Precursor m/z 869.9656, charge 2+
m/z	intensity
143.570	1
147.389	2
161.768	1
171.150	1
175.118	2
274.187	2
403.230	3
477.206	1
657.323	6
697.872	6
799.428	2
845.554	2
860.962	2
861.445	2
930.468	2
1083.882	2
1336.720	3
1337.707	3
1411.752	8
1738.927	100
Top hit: VVEPLRDFHKDEVR
Confidence in the match: fairly high
Mods: none
Formula: C77H123N23O23
Error: +0.2 ppm
Share of listed intensity explained: 87%
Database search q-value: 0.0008
Measured neutral mass: 1737.917 Da
Order taken from the database: V1-E3, P4-D7, F8-D11
Explained peaks: 1738.93 is precursor, 1411.75 is y11, 697.87 is y11-NH3++, 403.23 is y3, 1336.72 is b11, 930.47 is y7, 274.19 is y2, 861.45 is precursor-NH3++, 175.12 is y1, 860.96 is precursor-H2O++, 171.15 is a2

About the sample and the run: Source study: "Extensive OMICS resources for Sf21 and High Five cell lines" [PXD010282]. Species in the dataset: Spodoptera frugiperda and Trichoplusia ni. The sample: strain: High Five; material: cells; extract: tryptic peptides, high pH reversed-phase prefractionated; method: MaxQuant Andromeda peak list, HCD FTMS. The digest was prepared with trypsin. The software merged each recognised isotope cluster into one peak at charge 1.